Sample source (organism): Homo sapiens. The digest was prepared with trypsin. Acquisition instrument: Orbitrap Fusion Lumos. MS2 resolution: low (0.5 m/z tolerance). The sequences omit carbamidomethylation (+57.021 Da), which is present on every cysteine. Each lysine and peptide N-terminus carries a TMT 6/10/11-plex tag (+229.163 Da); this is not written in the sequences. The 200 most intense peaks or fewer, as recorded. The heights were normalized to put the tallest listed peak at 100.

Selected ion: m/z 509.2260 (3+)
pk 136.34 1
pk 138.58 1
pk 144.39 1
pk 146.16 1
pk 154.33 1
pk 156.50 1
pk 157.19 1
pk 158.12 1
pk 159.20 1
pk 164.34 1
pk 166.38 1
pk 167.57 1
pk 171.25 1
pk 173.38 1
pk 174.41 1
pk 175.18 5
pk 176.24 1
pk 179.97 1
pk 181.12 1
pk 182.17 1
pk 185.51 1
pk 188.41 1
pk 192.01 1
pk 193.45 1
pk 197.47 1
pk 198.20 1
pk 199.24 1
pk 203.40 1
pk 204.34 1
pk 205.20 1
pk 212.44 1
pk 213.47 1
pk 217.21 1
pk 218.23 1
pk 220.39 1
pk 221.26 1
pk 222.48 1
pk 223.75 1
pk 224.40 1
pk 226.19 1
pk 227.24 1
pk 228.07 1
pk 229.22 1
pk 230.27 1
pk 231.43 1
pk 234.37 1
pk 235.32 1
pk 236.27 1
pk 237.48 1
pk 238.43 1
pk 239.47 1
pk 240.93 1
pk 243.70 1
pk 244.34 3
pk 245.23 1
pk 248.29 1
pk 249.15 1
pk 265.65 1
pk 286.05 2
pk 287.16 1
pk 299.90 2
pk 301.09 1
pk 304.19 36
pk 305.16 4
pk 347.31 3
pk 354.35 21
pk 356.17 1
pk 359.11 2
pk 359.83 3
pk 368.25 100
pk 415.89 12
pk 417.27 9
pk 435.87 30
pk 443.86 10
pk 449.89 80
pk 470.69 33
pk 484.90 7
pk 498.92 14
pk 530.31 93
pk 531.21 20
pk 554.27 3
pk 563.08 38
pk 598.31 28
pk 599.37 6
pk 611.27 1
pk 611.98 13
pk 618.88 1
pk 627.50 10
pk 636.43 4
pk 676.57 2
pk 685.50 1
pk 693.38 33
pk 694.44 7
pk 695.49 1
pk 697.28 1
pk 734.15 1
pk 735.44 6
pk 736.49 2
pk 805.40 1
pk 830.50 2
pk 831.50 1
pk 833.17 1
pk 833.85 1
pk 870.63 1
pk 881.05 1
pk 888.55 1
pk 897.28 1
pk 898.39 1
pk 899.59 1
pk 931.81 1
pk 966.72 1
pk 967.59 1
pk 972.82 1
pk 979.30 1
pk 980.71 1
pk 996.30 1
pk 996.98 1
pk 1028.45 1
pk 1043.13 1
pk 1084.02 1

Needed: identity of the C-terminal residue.
Arginine [R].

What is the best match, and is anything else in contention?
#1 GGGS[+79.9663]QHYPEER (high, 99%)

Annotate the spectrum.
[(175.18, "y1+"), (304.19, "y2+"), (530.31, "y4+"), (693.38, "y5+"), (347.31, "y5++"), (415.89, "y6++"), (417.27, "b6++"), (498.92, "b7++"), (611.98, "b9++"), (676.57, "b10++"), (286.05, "y2-H2O+"), (554.27, "y8-H2O++"), (598.31, "b5-H3PO4+"), (735.44, "b6-H3PO4+"), (368.25, "b6-H3PO4++"), (449.89, "b7-H3PO4++"), (627.50, "b10-H3PO4++"), (563.08, "b9-H3PO4++ or y8++"), (531.21, "y4+ isotope"), (599.37, "b5-H3PO4+ isotope"), (694.44, "y5+ isotope"), (736.49, "b6-H3PO4+ isotope")]

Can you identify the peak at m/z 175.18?
mz=175.18; ion=y1+; description=the last residue (R), charge 1+

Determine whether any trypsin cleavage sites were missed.
It has none.

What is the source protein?
SAFB-like transcription modulator (SLTM, Q9NWH9), residues 941 to 951.

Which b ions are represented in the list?
b6, b7, b9 and b10.